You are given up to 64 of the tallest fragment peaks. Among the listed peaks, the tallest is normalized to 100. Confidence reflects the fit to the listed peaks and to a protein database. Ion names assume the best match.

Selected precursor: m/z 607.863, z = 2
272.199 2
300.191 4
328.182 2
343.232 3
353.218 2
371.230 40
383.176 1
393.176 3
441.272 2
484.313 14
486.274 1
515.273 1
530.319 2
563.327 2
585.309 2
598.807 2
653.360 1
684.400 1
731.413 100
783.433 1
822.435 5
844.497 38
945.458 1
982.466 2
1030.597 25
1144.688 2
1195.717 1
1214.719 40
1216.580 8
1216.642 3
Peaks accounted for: 272.199 (internal-LK(+58.01)-CO), 300.191 (internal-LK(+58.01)), 343.232 (a3), 353.218 (b3-H2O), 371.230 (b3), 484.313 (b4), 563.327 (y5), 585.309 (internal-PAMTIA), 731.413 (y7), 844.497 (y8), 1030.597 (y9), 1214.719 (parent)
Best hit: ALK(+58.01)IPAMTIAK (0.75)
Neutral mass: 1213.711 Da

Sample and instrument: This sample is of Mus musculus origin. Conditions of this sample: material: kidney. Protease: trypsin. Spectrometer: timsTOF Pro. The peak lists were processed by MaxQuant, which moves fragments of known charge to their 1+ m/z.